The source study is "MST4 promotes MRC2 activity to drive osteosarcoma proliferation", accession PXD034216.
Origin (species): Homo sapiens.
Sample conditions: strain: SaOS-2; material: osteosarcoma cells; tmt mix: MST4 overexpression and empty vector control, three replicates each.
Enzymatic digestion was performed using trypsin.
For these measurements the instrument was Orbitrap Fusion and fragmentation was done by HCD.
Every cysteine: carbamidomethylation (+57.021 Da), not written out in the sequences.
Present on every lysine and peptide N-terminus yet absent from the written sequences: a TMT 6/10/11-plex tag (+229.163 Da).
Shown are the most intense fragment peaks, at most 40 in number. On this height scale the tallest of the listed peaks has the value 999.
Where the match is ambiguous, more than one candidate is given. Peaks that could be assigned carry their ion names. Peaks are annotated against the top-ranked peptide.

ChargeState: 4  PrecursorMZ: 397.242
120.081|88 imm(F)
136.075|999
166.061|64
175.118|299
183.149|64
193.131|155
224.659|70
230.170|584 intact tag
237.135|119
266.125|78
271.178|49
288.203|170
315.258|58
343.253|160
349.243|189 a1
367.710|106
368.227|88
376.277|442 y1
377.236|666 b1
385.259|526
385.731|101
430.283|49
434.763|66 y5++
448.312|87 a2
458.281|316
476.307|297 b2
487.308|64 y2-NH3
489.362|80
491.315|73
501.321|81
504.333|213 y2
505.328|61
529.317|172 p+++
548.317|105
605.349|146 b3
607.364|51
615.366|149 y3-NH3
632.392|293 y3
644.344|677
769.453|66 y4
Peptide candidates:
1. FVELVHQQK (confidence 99%)
Modified residues: only the fixed ones; Share of listed intensity explained: 43%; Bonds covered: 8 of 8; Taxon: Homo sapiens; Precursor neutral mass: 1584.939 Da; Order taken from the database: none